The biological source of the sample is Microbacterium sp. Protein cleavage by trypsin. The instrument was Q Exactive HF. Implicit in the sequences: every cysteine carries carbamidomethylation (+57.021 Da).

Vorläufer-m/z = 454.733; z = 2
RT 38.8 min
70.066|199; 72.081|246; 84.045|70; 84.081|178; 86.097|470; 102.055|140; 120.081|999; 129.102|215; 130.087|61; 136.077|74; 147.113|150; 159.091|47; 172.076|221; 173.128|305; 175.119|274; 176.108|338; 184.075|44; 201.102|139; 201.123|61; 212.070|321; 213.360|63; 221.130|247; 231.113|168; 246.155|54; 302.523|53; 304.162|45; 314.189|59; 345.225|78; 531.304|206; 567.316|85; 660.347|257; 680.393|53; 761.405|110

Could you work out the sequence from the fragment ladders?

A precursor at m/z 454.733 with charge 2+ means a neutral mass of 907.451 Da.

In the y series, reading runs from the C-terminus and begins at water plus a proton (19.018):
y1 175.119: +156.101 = R
y2 246.155: +71.036 = A
y3 345.225: +99.070 = V
y4 531.304: +186.079 = W
y5 660.347: +129.043 = E
From the last y ion up to MH+: 248.11 = a mass that would fit F + T

That gives [248.11 Da]EWVAR; these steps do not settle the rest.

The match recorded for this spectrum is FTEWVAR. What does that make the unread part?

FT weighs 248.116, for the gap of 248.11.
Peptide mass: 907.455 Da (calculated).

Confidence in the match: very strong, 99%
Peak identities: 120.081 [F immonium], 175.119 [y1], 660.347 [y5], 221.130 [a2], 72.081 [V immonium], 531.304 [y4], 231.113 [b2-H2O], 102.055 [E immonium], 345.225 [y3], 84.045 [E-H2O immonium], 246.155 [y2], 159.091 [W immonium]